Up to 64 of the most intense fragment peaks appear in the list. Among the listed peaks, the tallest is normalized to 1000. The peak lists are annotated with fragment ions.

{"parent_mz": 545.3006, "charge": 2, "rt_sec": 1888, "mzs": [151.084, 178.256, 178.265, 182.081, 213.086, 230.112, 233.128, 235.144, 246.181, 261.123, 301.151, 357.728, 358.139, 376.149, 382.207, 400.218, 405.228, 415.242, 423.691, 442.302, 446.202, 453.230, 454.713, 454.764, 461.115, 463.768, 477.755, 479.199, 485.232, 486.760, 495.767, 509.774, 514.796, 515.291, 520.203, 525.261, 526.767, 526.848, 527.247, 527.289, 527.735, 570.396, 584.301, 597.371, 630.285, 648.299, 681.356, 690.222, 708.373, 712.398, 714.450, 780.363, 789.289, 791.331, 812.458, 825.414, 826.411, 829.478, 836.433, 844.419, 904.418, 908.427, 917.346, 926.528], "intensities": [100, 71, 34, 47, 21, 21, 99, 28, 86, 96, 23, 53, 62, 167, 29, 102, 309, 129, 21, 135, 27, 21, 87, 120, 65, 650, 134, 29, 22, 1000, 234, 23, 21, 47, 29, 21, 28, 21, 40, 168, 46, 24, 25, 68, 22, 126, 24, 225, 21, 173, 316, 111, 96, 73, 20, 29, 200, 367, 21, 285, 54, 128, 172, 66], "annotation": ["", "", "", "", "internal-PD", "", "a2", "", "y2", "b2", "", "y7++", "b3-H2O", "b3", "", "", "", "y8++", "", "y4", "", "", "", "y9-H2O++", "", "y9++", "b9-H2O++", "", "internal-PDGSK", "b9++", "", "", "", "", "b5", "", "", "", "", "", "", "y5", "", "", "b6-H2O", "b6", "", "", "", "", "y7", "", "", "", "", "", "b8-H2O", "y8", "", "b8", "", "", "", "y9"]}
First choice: YPDGSKPVKV
Probability: 0.99
Modifications: none
Formula: C50H80N12O15
Calculated mass: 1088.5866 Da
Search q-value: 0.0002
Species: Homo sapiens
Precursor neutral mass: 1088.587 Da
Residues the ladder does not order: G4-S5, P7-V8

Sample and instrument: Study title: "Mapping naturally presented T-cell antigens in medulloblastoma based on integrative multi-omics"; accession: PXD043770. The sample was obtained from Homo sapiens. The sample: material: brain tumor tissue; clinical group: medulloblastoma; extract: HLA class I immunoprecipitation (W6/32). Digestion protocol: none (no protease). Mass spectrometer Orbitrap Fusion Lumos, fragmentation CID.